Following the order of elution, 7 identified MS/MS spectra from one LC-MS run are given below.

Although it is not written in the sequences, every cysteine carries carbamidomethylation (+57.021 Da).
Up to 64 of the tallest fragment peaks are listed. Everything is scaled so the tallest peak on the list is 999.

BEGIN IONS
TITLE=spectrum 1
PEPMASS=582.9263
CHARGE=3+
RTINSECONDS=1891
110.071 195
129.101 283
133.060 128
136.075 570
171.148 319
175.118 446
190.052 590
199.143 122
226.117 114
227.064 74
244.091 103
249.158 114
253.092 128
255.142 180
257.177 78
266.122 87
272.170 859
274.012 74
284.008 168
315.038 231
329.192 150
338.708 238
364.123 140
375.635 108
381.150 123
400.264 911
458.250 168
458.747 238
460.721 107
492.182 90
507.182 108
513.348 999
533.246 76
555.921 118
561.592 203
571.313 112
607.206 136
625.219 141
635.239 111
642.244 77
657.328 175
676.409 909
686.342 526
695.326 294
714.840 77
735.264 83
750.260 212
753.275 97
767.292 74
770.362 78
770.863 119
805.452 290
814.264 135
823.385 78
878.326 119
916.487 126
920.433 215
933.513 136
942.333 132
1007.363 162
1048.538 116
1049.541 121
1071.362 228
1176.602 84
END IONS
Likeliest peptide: [Acetyl]-M[Oxidation]EDHQDQEYIKPR, confident, 99%
Fragment matches: {"y4": 513.35, "y3": 400.26, "y5": 676.41, "y2": 272.17, "b1": 190.05, "immonium Y": 136.08, "y1": 175.12, "y6": 805.45, "y7-17^2": 458.75, "y5^2": 338.71, "b8": 1071.36, "b6-64": 750.26, "precursor-64^3": 561.59, "immonium H": 110.07, "y2-17": 255.14, "y10^2": 657.33, "y7-18^2": 458.25, "b8-64": 1007.36, "y7": 933.51, "b6": 814.26, "internal DH": 253.09, "y7-17": 916.49, "internal DHQ": 381.15, "y8 M+1": 1049.54, "b7-64": 878.33, "y12-18^2 M+1": 770.86, "y8": 1048.54, "b5-64": 635.24, "b4-64": 507.18, "internal QD": 244.09, "internal HQ": 266.12, "y9": 1176.60, "y4^2": 257.18, "y12-18^2": 770.36, "y11^2": 714.84}

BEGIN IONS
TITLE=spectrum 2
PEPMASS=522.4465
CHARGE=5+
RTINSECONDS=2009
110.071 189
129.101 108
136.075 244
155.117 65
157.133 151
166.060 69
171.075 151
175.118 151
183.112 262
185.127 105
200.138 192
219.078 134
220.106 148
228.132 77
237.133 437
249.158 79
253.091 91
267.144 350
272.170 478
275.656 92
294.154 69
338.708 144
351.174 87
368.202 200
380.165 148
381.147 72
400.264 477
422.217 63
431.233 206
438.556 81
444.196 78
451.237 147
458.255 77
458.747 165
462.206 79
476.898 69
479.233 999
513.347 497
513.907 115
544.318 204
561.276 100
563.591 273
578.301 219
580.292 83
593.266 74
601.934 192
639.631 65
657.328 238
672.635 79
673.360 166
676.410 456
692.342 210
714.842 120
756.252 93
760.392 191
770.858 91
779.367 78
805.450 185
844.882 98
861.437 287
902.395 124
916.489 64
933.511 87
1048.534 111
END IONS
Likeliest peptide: VHGGQVNLDMEDHQDQEYIKPR, confident, 99%
Fragment matches: {"b5": 479.23, "y4": 513.35, "y2": 272.17, "y3": 400.26, "y5": 676.41, "b2": 237.13, "y13^3": 563.59, "immonium Y": 136.08, "y10^2": 657.33, "b6": 578.30, "b7": 692.34, "internal QV-28": 200.14, "immonium H": 110.07, "y6": 805.45, "y7-17^2": 458.75, "y1": 175.12, "internal HGGQ": 380.17, "a5": 451.24, "y5^2": 338.71, "y11^2": 714.84, "y8": 1048.53, "b6-17": 561.28, "y13^2": 844.88, "internal DH": 253.09, "b4": 351.17, "y7": 933.51, "y9-17^2": 580.29, "y10^3": 438.56, "b5-17": 462.21, "y12^2": 779.37, "y7-18^2": 458.26, "internal QV": 228.13, "internal DHQ": 381.15, "b3": 294.15, "y11^3": 476.90, "y15^3": 639.63, "y7-17": 916.49}

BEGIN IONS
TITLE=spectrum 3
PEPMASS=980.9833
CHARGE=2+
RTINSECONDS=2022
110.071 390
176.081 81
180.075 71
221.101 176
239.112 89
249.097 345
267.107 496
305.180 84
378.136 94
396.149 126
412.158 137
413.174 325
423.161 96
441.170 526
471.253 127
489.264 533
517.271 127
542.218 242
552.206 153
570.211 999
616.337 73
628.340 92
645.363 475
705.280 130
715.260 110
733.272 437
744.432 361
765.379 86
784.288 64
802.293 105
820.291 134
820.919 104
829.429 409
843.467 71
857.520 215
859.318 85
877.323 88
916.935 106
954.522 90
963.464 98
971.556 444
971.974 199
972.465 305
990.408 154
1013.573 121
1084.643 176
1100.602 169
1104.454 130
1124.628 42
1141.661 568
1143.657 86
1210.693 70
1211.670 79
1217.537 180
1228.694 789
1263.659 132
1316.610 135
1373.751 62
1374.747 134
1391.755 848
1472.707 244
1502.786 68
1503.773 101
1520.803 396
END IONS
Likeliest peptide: SSEHEYSGLNIVRPSTGK, confident, 99%
Fragment matches: {"b5": 570.21, "y13": 1391.76, "y12": 1228.69, "y11": 1141.66, "y5": 489.26, "b4": 441.17, "internal EH": 267.11, "y6": 645.36, "y9": 971.56, "b6": 733.27, "y15^2": 829.43, "y14": 1520.80, "immonium H": 110.07, "y7": 744.43, "internal EH-18": 249.10, "a4": 413.17, "precursor-17^2": 972.47, "b13": 1472.71, "a5": 542.22, "y8": 857.52, "precursor-18^2": 971.97, "b11": 1217.54, "y10": 1084.64, "b9": 990.41, "b5-18": 552.21, "b12": 1316.61, "a6": 705.28, "b10": 1104.45, "y5-18": 471.25, "internal EHE": 396.15, "b6-18": 715.26, "b7-18": 802.29, "y15-17^2": 820.92, "y14-17": 1503.77, "b4-18": 423.16, "internal EHE-18": 378.14, "y6-17": 628.34, "y9-17": 954.52, "internal EH-28": 239.11, "b8": 877.32, "b8-18": 859.32, "y3": 305.18, "y12-17": 1211.67, "y12-18": 1210.69, "y14-18": 1502.79, "y13-18": 1373.75, "y11-17": 1124.63}

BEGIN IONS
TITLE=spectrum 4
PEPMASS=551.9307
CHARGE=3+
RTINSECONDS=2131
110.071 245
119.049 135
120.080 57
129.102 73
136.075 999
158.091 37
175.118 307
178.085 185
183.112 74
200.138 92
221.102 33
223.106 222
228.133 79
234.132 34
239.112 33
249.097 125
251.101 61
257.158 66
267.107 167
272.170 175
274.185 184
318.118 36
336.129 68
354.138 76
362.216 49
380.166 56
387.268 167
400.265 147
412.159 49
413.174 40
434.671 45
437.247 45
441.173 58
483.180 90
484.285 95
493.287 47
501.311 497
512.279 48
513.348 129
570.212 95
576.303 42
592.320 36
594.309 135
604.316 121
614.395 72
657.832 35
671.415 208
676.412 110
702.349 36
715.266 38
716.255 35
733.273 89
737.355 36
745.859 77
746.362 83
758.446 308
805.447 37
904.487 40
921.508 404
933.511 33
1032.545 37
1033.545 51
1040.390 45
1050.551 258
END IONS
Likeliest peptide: YSSEHEYSGLNIVR, confident, 99%
Fragment matches: {"immonium Y": 136.08, "y4": 501.31, "y8": 921.51, "y7": 758.45, "y1": 175.12, "y9": 1050.55, "immonium H": 110.07, "a2": 223.11, "y6": 671.42, "y2": 274.19, "internal EH": 267.11, "y3": 387.27, "y10^2": 594.31, "internal EH-18": 249.10, "y4-17": 484.29, "internal LN-28": 200.14, "b8-18^2": 483.18, "b6": 733.27, "y13^2 M+1": 746.36, "internal LN": 228.13, "y13^2": 745.86, "internal SEH": 354.14, "y5": 614.40, "internal SEH-18": 336.13, "y2-17": 257.16, "b2": 251.10, "internal SSEH": 441.17, "b9": 1040.39, "y8-17": 904.49, "b6-18": 715.27, "y9-18": 1032.55, "y1-17": 158.09, "y12^2": 702.35, "internal EH-28": 239.11}

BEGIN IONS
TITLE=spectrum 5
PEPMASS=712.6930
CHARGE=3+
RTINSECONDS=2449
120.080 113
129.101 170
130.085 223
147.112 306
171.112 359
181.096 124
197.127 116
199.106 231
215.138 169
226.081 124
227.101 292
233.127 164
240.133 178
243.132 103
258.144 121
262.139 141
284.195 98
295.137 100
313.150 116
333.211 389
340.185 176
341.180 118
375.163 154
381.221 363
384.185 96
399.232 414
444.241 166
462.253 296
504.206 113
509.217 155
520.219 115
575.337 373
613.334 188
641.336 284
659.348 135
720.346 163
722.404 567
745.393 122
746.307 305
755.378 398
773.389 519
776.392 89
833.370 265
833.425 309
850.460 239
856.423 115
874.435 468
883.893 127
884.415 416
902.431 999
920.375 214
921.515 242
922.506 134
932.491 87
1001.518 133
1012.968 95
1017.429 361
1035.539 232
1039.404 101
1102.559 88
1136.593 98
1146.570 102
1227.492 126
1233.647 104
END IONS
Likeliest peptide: ELRPYNEPTNAQFLESVK at M+1, fairly confident, 90%
Fragment matches: {"b7": 902.43, "y6": 722.40, "b6": 773.39, "a7": 874.44, "b7-18": 884.42, "b3": 399.23, "b6-18": 755.38, "y3": 333.21, "y5": 575.34, "b3-18": 381.22, "internal PT-28": 171.11, "y1": 147.11, "y4": 462.25, "internal EP": 227.10, "b5-18": 641.34, "y7": 850.46, "y9": 1035.54, "internal PT": 199.11, "y1-17": 130.09, "b4-17^2": 240.13, "y1-18": 129.10, "a2": 215.14, "y4-18": 444.24, "internal PYN": 375.16, "b5": 659.35, "internal PT-18": 181.10, "a6": 745.39, "internal PTN": 313.15, "internal PYNE": 504.21, "immonium F": 120.08, "y11": 1233.65, "b2": 243.13, "internal PTN-18": 295.14, "y10": 1136.59, "internal PTNA": 384.19}

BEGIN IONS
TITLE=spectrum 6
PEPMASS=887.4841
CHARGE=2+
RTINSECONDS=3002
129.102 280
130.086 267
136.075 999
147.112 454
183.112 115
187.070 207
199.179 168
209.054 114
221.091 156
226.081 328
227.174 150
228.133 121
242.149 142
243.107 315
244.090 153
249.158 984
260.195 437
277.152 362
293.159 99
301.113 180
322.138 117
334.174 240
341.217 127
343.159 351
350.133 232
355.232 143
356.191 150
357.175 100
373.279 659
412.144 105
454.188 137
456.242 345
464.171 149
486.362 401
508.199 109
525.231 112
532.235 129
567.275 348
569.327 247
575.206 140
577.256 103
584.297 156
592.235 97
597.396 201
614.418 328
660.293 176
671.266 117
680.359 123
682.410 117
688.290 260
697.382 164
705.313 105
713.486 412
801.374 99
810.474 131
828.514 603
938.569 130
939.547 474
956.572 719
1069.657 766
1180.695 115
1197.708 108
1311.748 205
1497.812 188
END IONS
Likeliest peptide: IYGENQLQDVQILLK, confident, 99%
Fragment matches: {"immonium Y": 136.08, "a2": 249.16, "y9": 1069.66, "y8": 956.57, "y3": 373.28, "y7": 828.51, "y8-17": 939.55, "y1": 147.11, "y2": 260.20, "y6": 713.49, "y4": 486.36, "b2": 277.15, "internal QDV": 343.16, "internal LQDV": 456.24, "internal EN-18": 226.08, "y5": 614.42, "internal NQ": 243.11, "y1-18": 129.10, "y1-17": 130.09, "b6-17": 688.29, "b3": 334.17, "internal YGE": 350.13, "internal GE": 187.07, "y11": 1311.75, "y5-17": 597.40, "y13": 1497.81, "internal GEN": 301.11, "internal IL-28": 199.18, "internal YG": 221.09, "internal EN": 244.09, "internal IL": 227.17, "internal NQL": 356.19, "internal YGEN": 464.17, "internal QIL": 355.23, "internal QL": 242.15, "internal VQI": 341.22, "internal VQ": 228.13, "y10-17": 1180.70, "y10": 1197.71, "b6": 705.31, "b5": 577.26, "internal LQD": 357.18, "b7-17": 801.37}

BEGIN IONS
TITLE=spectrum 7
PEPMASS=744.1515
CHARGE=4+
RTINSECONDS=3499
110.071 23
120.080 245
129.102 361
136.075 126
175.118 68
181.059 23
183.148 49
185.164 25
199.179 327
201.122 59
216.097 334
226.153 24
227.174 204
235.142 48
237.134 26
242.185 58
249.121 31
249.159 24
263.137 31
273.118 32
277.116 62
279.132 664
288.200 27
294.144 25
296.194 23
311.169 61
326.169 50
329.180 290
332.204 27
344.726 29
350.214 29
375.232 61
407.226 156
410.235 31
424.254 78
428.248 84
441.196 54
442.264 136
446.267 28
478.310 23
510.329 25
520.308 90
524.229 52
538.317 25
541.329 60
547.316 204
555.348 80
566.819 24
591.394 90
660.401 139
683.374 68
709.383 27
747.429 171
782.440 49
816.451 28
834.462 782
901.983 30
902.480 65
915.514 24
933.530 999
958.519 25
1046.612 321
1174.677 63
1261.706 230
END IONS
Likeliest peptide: [Carbamyl]-DIERPTYTNLNRLIGQIVSSITASLR, fairly confident, 90%
Fragment matches: {"y9": 933.53, "y8": 834.46, "b4^2": 279.13, "internal TN": 216.10, "internal LI-28": 199.18, "y10": 1046.61, "internal TNL": 329.18, "internal LI": 227.17, "y5": 547.32, "y7": 747.43, "y6": 660.40, "immonium Y": 136.08, "internal QIVS": 428.25, "y1": 175.12, "y11": 1174.68, "y3": 375.23, "internal TNL-18": 311.17, "internal SI": 201.12, "y4": 446.27, "y8-18": 816.45, "y2": 288.20, "y9-18": 915.51}

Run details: The origin of the sample is Homo sapiens. Ions fragmented via HCD.